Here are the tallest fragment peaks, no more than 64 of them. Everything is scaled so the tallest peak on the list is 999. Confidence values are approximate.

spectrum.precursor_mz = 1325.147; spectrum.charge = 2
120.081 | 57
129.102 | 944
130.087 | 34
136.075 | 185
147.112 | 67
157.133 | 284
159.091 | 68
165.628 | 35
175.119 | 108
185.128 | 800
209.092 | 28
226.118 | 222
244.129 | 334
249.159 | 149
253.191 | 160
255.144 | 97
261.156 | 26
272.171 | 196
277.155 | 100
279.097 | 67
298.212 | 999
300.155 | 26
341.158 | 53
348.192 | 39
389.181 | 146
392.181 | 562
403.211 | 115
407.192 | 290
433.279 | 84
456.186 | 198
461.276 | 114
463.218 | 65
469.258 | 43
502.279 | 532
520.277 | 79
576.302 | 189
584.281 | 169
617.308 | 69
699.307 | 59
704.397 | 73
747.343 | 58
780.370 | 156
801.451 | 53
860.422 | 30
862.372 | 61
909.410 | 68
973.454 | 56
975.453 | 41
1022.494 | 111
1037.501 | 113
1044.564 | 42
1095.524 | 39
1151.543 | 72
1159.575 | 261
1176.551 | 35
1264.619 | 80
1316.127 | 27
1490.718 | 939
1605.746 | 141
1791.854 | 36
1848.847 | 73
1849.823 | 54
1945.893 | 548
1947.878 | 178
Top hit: AIIYDKPGWDPELELEYDVMPR
Certainty: 99%
Formula: C122H181N27O37S
Monoisotopic mass: 2648.2832 Da
Matched intensity: 76%
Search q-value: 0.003
Protein match: Uncharacterized protein (PCOR1329_LOCUS73624, A0ABN9X5G5)
Protein positions: 81-102
Measured neutral mass: 2648.279 Da
Specificity: one end was not made by the enzyme
Residues the ladder does not order: A1-I2, G8-W9, P11-E12
Ions assigned: y1 (175.119), y2 (272.171), y3 (403.211), y4 (502.279), y5 (617.308), y6 (780.370), y7 (909.410), y8 (1022.494), y9 (1151.543), y10 (1264.619), y12 (1490.718), y13 (1605.746), y15 (1848.847), y16 (1945.893), y16^2 (973.454), y17^2 (1037.501), y19^2 (1176.551), b2 (185.128), b3 (298.212), b4 (461.276), b5 (576.302), b6 (704.397), b7 (801.451), b10 (1159.575), y2-NH3 (255.144), a2 (157.133), a4 (433.279), internal DK (244.129), internal IY-CO (249.159), internal IY (277.155), internal YD (279.097), internal PGW (341.158), internal IYD (392.181), internal YDK (407.192), internal PGWD (456.186), internal KPGW (469.258), internal IYDK (520.277), imm(Y) (136.075), imm(W) (159.091)

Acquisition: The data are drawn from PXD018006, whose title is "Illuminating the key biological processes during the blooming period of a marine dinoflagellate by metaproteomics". Organism(s): Prorocentrum donghaiense. Sample conditions: material: cells (field phytoplankton); setting: coastal sea, dinoflagellate bloom area; extract: tryptic peptides, high-pH reversed-phase fraction. The proteins underwent trypsin digestion. Spectra were recorded on Q Exactive HF using HCD fragmentation.